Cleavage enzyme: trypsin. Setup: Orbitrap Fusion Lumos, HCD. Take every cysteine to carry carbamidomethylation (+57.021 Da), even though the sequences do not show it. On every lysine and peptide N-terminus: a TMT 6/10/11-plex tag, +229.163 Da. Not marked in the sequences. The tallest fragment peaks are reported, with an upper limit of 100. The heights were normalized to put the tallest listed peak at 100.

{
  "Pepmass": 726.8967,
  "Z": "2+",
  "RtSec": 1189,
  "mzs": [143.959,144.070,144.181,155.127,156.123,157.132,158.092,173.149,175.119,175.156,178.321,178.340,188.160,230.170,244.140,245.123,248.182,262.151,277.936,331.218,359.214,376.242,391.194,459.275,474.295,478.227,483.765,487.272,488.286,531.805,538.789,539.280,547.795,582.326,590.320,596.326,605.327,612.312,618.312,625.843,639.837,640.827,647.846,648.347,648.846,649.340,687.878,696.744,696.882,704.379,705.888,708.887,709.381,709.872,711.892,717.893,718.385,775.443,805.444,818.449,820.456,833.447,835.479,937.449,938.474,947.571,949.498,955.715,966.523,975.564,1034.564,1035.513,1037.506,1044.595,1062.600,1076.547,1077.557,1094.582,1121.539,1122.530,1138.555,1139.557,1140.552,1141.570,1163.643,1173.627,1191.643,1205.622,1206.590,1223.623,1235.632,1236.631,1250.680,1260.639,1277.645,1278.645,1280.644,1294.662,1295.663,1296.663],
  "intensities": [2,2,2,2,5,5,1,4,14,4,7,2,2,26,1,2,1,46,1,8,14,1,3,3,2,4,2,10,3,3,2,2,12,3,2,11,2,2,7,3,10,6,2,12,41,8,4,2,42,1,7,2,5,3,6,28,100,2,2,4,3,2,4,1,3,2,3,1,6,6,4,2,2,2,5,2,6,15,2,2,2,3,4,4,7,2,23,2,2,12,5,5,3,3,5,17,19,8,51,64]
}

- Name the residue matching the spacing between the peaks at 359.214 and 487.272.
  The peaks are 128.058 apart, matching glutamine (Q) with residue mass 128.059.

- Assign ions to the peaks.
  * 158.092 = y1-NH3
* 175.119 = y1
* 230.170 = cleaved tag
* 244.140 = y2-H2O
* 245.123 = y2-NH3
* 262.151 = y2
* 331.218 = a1
* 359.214 = b1
* 391.194 = y3
* 459.275 = a2
* 478.227 = y4
* 483.765 = y6++
* 487.272 = b2
* 488.286 = b4++
* 531.805 = b5++
* 538.789 = y7-H2O++
* 539.280 = y7-NH3++
* 547.795 = y7++
* 590.320 = a3
* 596.326 = b6++
* 618.312 = b3
* 639.837 = b7++
* 717.893 = p-H2O++
* 718.385 = p-NH3++
* 818.449 = y5-NH3
* 835.479 = y5
* 947.571 = a4
* 949.498 = y6-NH3
* 966.523 = y6
* 975.564 = b4
* 1044.595 = b5-H2O
* 1062.600 = b5
* 1077.557 = y7-NH3
* 1094.582 = y7
* 1163.643 = a6
* 1173.627 = b6-H2O
* 1191.643 = b6

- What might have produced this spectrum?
  1) EQMKSESR (confidence 99%)

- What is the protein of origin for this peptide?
  Asparagine--tRNA ligase, cytoplasmic (NARS1, O43776), residues 73 to 80.

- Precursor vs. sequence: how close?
  -1.3 ppm, based on a calculated m/z of 726.8977.

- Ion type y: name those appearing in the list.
  y1, y2, y3, y4, y5, y6 and y7.

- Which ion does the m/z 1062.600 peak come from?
  m/z: 1062.600 | Ion: b5 | Description: the first 5 residues (EQMKS), charge 1+